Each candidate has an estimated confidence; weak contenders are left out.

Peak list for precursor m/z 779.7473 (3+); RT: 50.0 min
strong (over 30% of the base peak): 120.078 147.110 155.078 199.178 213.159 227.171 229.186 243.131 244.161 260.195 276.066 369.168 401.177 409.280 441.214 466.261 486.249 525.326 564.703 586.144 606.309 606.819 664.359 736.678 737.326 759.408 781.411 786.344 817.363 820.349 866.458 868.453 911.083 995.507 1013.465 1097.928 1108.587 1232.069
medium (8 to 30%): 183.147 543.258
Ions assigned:
y2: 244.16
y6: 664.36
y8: 866.46
y9: 995.51
y10: 1108.59
y15-H2O++: 759.41
a2: 199.18
Putative IDs:
#1 LIDMLSEAGLSVIETTSFVSPK [tentative, 60%]
Measured neutral mass: 2336.220 Da

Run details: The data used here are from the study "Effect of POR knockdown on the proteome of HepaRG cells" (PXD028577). Source species: Homo sapiens. The sample: strain: HepaRG; material: differentiated HepaRG cells; genotype: vector control. The peptides result from digestion with trypsin. Instrument | 6550 iFunnel Q-TOF LC/MS.